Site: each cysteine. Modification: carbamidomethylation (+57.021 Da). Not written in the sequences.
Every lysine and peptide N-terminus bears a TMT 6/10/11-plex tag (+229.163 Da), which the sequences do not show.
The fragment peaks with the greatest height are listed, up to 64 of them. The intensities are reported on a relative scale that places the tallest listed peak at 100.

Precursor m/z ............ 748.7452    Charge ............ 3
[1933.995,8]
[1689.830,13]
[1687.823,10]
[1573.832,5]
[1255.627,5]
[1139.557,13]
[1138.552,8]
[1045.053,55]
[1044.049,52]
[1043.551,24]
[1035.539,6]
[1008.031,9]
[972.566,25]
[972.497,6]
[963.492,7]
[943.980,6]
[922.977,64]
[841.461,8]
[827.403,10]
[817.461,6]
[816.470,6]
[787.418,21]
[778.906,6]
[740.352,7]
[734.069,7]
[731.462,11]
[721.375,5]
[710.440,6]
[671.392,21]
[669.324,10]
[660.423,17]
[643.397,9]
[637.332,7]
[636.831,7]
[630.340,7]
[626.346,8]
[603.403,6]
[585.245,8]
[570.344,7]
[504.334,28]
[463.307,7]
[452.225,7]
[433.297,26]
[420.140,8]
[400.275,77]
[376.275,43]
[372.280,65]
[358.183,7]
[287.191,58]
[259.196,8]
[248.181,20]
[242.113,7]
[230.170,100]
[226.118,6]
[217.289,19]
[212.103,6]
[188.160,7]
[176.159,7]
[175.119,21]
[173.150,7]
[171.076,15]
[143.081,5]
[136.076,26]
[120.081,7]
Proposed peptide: GLP(+15.99)GTP(+15.99)GMSGRP(+15.99)GAAGVAGK
Probability: 0.75
Close rivals: something unlisted 0.25
Fragment assignments:
cleaved tag	230.17
b2+	400.28
a2+	372.28
y18++	922.98
b1+	287.19
y1+	376.28
y3+	504.33
y2+	433.30
y9+	972.57
b5+	671.39
y15++	787.42
y5+	660.42
int P(+15.99)G	171.08
y6+	731.46
y5-NH3+	643.40
b7+	841.46
a1+	259.20
int P(+15.99)GA	242.11
b4+	570.34
b11++ isotope	637.33
b11++	636.83
y4+	603.40
y15-NH3++	778.91
b8+	972.50
b11-NH3+	1255.63
y15+	1573.83
int AA	143.08

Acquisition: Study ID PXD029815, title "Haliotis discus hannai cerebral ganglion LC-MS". Sample: Haliotis discus hannai. Conditions of this sample: run type: fraction series; material: cerebral ganglion; time of day: 00:00 (group D) and 12:00 (group L) mixed in TMT set. Peptides were generated by digestion with trypsin. The measurements used LTQ FT as the mass spectrometer and HCD for fragmentation.